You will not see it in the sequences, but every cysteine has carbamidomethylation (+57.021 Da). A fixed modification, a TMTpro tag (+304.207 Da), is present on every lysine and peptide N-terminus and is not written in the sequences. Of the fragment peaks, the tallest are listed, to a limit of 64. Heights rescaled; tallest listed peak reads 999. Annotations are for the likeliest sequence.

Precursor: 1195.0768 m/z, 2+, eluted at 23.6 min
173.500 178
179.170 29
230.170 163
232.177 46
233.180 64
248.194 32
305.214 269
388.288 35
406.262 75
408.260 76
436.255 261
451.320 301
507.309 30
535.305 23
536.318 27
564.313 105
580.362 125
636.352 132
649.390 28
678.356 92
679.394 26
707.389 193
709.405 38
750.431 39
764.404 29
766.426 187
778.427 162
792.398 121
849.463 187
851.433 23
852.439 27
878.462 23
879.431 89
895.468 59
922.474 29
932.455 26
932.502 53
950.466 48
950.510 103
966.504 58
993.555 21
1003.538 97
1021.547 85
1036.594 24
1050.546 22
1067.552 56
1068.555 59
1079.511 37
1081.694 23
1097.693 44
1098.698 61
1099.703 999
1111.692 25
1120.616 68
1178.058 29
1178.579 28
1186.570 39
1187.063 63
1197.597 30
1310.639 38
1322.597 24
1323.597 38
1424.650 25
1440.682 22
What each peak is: 451.32 (y1), 305.21 (whole tag), 436.26 (b1), 766.43 (y4), 580.36 (y2), 792.40 (b4), 564.31 (b2), 678.36 (b3), 879.43 (b5), 408.26 (a1), 1187.06 (prec-NH3++ isotope), 895.47 (y5), 1068.56 (y7 isotope), 966.50 (y6), 1067.55 (y7), 950.47 (b6), 1186.57 (prec-NH3++), 1310.64 (y9), 709.41 (y3), 1323.60 (b9 isotope), 1079.51 (b7), 764.40 (a4), 922.47 (a6), 1178.58 (y8-H2O), 536.32 (a2), 932.46 (b6-H2O), 1322.60 (b9), 851.43 (a5)
Assignment: MQNNSAENETAEGEEK
Certainty: very strong
Elemental formula: C84[13C]14H159N23[15N]4O39S; Precursor mass error: +1.3 ppm; Backbone bonds with an ion: 14 of 15; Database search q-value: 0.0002; Protein: Non-muscle caldesmon (Cald1, Q62736); Position in protein: 131-146

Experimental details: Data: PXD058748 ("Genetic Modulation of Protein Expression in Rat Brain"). Source organism: Rattus norvegicus. Sample conditions: material: whole brain. Digested with trypsin. Instrument and fragmentation method: Orbitrap Fusion, HCD.